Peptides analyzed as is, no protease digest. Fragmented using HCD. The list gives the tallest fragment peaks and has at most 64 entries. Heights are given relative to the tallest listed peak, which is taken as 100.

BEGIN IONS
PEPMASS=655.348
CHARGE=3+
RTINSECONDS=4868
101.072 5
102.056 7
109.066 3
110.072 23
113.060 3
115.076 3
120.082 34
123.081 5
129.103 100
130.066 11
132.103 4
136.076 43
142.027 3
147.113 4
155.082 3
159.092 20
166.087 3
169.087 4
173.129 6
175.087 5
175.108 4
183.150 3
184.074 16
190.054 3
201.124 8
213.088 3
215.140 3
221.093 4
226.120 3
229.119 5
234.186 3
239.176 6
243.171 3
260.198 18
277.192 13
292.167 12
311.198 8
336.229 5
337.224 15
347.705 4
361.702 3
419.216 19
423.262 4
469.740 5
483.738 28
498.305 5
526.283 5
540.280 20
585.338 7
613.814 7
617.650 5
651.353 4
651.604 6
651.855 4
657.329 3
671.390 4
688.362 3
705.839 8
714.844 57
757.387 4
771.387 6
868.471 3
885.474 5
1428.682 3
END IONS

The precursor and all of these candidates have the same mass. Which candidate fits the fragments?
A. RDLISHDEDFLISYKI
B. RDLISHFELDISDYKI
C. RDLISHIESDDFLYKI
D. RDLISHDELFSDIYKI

Best fit: D

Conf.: confident
Assigned peaks: 102.06 immonium E | 110.07 immonium H | 120.08 immonium F | 132.10 y1 | 136.08 immonium Y | 173.13 int(IS-CO) | 201.12 int(IS) | 229.12 int(DL) | 243.17 y2-NH3 | 260.20 y2 | 292.17 int(YK) | 361.70 b6++ | 419.22 b7++ | 423.26 y3 | 483.74 b8++ | 498.31 b4 | 540.28 b9++ | 585.34 b5 | 613.81 b10++ | 657.33 b11++ | 705.84 b12-H2O++ | 714.84 b12++ | 771.39 b13++ | 885.47 y7 | 1428.68 b12